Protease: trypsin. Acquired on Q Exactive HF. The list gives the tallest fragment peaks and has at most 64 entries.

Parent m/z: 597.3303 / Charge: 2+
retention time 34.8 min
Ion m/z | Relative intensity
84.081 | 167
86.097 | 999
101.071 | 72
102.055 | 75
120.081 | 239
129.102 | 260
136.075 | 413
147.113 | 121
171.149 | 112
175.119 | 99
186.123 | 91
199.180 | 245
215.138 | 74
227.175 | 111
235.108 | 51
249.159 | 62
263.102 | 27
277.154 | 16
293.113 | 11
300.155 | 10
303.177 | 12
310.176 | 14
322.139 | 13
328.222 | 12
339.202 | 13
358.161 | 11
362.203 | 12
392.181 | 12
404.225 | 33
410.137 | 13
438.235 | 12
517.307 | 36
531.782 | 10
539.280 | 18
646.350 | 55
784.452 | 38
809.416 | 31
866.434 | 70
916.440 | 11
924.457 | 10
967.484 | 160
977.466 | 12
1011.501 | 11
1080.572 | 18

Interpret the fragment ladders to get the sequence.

For the precursor at m/z 597.3303 in charge state 2+, the neutral mass is 1192.646 Da.

Starting from water plus a proton (19.018), the y series reads from the C-terminus:
y1 175.119: +156.101 = R
y? 303.177: +128.058 = a gap, perhaps Q, or A + G
y? 404.225: +101.048 = T
y? 517.307: +113.082 = L/I
y? 646.350: +129.043 = E
y? 809.416: +163.066 = Y
y? 866.434: +57.018 = G
y? 967.484: +101.050 = T
y? 1080.572: +113.088 = L/I
Subtracting the last y ion from MH+: 113.08 = L/I

The b ladder begins at 1.007 (a proton) and is read from the N-terminus:
b2 227.175: +226.168 = a mass that would fit L/I + L/I
b3 328.222: +101.047 = T

That gives LLTGYELT[128.058]R; these steps do not settle the rest. I and L are not distinguished.

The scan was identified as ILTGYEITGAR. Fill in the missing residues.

128.058 Da is GA, whose residues add up to 128.059.
Peptide mass: 1192.645 Da (calculated).

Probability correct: 0.99
Fragment annotation: immonium L/I = 86.10, immonium E = 102.06, immonium Y = 136.08, y1 = 175.12, a2 = 199.18, int. LT = 215.14, b2 = 227.18, int. YE = 293.11, y3 = 303.18, int. TGY = 322.14, b3 = 328.22, y4 = 404.23, y5 = 517.31, y10-H2O++ = 531.78, y6 = 646.35, y7 = 809.42, y8 = 866.43, y9 = 967.48, y10 = 1080.57